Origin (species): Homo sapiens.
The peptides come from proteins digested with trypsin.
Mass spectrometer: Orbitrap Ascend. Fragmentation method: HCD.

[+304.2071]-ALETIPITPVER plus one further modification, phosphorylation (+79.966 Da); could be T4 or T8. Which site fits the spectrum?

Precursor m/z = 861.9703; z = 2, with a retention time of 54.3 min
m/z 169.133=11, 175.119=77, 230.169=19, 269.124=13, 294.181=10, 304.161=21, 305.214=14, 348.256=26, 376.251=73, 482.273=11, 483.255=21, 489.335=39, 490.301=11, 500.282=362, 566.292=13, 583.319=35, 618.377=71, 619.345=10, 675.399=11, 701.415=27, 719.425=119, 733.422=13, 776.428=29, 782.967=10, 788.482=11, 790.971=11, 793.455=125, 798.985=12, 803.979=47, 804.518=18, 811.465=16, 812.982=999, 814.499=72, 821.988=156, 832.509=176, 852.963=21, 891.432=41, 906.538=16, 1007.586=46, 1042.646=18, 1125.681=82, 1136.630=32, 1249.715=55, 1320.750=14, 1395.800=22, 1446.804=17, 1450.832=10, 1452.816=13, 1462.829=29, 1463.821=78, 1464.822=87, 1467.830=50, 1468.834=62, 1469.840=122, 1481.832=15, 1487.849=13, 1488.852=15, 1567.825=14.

The ion evidence from b(4) at 719.425, b(5) at 832.509 and y(7) at 891.432 matches a modified T8 and not a modification on T4. The modification resides on T8; written in full, [+304.2071]-ALETIPIT[+79.9663]PVER.

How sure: near certain
Identified fragments: 175.119 = y(1) | 304.161 = y(2) | 305.214 = tag ion | 348.256 = a(1) | 376.251 = b(1) | 482.273 = y(4)-H2O | 483.255 = y(4)-NH3 | 489.335 = b(2) | 500.282 = y(4) | 583.319 = y(5)-H3PO4 | 618.377 = b(3) | 701.415 = b(4)-H2O | 719.425 = b(4) | 793.455 = y(7)-H3PO4 | 804.518 = a(5) | 812.982 = p-H3PO4(2+) | 814.499 = b(5)-H2O | 832.509 = b(5) | 852.963 = p-H2O(2+) | 891.432 = y(7) | 906.538 = y(8)-H3PO4 | 1007.586 = y(9)-H3PO4 | 1042.646 = b(7) | 1125.681 = b(8)-H3PO4 | 1136.630 = y(10)-H3PO4 | 1249.715 = y(11)-H3PO4